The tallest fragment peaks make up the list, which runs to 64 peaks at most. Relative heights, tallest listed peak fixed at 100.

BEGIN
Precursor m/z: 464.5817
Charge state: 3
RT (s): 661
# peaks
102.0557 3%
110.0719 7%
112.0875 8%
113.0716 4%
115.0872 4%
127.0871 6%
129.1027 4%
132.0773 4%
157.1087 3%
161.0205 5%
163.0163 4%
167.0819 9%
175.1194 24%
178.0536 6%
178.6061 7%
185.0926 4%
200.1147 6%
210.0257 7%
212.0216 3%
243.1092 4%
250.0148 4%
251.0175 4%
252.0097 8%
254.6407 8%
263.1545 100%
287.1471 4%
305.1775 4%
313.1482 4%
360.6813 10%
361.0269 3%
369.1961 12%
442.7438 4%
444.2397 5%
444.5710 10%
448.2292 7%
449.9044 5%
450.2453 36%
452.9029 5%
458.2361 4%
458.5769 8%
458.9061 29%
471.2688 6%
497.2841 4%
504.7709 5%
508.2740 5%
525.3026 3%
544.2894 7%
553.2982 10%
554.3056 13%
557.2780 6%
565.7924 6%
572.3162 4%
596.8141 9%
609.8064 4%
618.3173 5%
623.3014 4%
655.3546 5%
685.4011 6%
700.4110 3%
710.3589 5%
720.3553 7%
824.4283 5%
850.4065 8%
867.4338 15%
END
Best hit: (carb)-RSPIGTPDGHRR
Reliability: 0.75
Other possibilities: other, probability 0.25
Observed mass: 1390.723 Da
Assignments: Imm-H (110.07), Imm-R-NH3 (112.09), y1-H2O (157.11), internal SP-H2O (167.08), y1 (175.12), internal SP (185.09), b1 (200.11), y4-NH3 2+ (254.64), y4 2+ (263.15), b2 (287.15), y6-NH3 2+ (360.68), y6 2+ (369.20), y8 2+ (448.23), precursor-H2O 3+ (458.58), precursor-NH3 3+ (458.91), b4 (497.28), y9 2+ (504.77), y4-NH3 (508.27), y4 (525.30), y10-H2O 2+ (544.29), y10 2+ (553.30), b5 (554.31), y11 2+ (596.81), y5-NH3 (623.30), b6 (655.35), y6-NH3 (720.36), b8-NH3 (850.41), b8 (867.43)

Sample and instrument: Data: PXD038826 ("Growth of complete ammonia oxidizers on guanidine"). Species: Candidatus Nitrospira inopinata. Digestion enzyme: trypsin. Fragment spectra were generated by HCD and measured on Q Exactive HF.